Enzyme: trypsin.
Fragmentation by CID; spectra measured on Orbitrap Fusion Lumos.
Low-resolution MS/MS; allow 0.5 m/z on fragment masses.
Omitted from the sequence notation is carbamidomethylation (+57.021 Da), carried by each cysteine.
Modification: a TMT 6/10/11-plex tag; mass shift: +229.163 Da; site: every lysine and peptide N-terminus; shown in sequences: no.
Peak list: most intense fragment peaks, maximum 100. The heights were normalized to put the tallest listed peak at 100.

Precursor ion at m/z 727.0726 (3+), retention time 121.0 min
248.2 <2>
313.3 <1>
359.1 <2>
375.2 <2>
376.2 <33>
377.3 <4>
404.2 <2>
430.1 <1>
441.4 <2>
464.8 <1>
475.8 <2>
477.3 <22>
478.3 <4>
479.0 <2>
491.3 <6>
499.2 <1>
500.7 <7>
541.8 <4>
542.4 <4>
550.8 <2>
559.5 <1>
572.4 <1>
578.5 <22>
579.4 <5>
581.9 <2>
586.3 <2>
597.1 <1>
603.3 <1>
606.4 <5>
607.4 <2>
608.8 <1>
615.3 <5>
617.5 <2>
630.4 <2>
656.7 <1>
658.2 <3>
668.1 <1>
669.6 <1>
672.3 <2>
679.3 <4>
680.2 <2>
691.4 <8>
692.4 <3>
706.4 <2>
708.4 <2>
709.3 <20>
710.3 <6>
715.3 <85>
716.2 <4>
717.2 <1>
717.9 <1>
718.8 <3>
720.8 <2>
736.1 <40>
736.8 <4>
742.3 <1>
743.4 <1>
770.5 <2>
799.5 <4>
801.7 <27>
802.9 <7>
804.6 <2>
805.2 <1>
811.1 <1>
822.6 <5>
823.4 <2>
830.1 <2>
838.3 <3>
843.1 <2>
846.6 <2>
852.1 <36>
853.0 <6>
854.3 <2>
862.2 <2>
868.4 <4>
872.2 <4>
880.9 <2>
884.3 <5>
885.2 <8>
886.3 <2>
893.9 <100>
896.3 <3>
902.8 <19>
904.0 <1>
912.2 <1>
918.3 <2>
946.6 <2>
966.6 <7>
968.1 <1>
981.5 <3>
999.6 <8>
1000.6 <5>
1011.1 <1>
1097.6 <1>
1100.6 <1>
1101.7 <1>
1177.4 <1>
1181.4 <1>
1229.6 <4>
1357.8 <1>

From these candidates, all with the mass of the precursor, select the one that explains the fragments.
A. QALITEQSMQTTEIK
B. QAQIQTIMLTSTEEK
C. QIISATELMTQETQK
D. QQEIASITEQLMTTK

Answer: D
Matched ions (b and y): 4 for A, 4 for B, 4 for C and 14 for D.

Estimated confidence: high, 99%
Peaks accounted for: 893.9: b14-H2O++ | 736.1: b11++ | 852.1: b13++ | 376.2: y1 | 801.7: b12++ | 477.3: y2 | 578.5: y3 | 709.3: y4 | 902.8: b14++ or y14-H2O++ | 691.4: y4-H2O or y10++ | 999.6: b7 | 579.4: y3 iso1 | 1000.6: b7 iso1 | 822.6: y5 | 799.5: b5 | 377.3: y1 iso1 | 679.3: b10++ | 478.3: y2 iso1 | 1229.6: b9 | 868.4: b6-H2O | 981.5: b7-H2O | 823.4: y5 iso1 | 475.8: y6++